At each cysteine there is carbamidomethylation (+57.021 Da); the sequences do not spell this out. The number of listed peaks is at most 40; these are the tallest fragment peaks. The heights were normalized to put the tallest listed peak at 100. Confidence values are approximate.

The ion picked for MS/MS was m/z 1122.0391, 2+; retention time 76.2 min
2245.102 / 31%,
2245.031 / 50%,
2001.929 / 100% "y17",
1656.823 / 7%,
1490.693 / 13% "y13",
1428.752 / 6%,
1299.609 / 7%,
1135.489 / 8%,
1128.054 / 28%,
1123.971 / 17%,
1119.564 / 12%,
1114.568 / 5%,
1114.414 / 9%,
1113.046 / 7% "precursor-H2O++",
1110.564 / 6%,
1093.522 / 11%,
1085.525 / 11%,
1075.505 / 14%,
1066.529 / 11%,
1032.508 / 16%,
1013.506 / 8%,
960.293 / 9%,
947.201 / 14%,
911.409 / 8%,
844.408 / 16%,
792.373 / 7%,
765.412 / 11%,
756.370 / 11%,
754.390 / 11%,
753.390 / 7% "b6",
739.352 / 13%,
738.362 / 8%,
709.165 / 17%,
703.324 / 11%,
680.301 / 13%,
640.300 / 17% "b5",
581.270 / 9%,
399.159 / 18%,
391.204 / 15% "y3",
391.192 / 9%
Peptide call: IQPWDLSIDYTGNVYSPM[Oxidation]K - 0.60

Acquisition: Sampled organism(s): Flavobacterium johnsoniae. Sample details: medium: CYE medium. Protease: trypsin. Spectra were acquired on timsTOF Pro.